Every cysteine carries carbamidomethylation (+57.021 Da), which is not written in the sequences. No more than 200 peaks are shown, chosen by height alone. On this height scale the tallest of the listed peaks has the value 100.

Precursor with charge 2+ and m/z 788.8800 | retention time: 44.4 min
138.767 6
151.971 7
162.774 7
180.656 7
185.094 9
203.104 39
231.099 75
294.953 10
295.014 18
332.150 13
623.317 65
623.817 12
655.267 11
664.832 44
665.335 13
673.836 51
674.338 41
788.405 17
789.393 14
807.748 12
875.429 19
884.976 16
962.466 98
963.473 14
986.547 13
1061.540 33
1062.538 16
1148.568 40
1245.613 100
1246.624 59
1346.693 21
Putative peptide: TETPSVSSSLYSYR, probability 0.90
Theoretical neutral mass: 1575.7417 Da
Share of listed intensity explained: 85%
Bonds covered: 6 of 13
Source protein: Centrosome-associated protein ALMS1 (ALMS1, Q8TCU4)
Residues: 1702-1715
Organism: Homo sapiens
Measured neutral mass: 1575.745 Da
Order taken from the database: T1-E2, S8-R14
Ion assignments: y11 (1245.613); y8 (962.466); b2 (231.099); y11++ (623.317); y11 13C (1246.624); y12++ (673.836); y12-H2O++ (664.832); y12++ 13C (674.338); y10 (1148.568); a2 (203.104); y9 (1061.540); y12 (1346.693); y7 (875.429); y9 13C (1062.538); y8 13C (963.473); b3 (332.150); y12-H2O++ 13C (665.335); y11++ 13C (623.817); internal-PS (185.094)

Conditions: Species: Homo sapiens. Digestion enzyme: trypsin. Spectra were acquired by HCD fragmentation.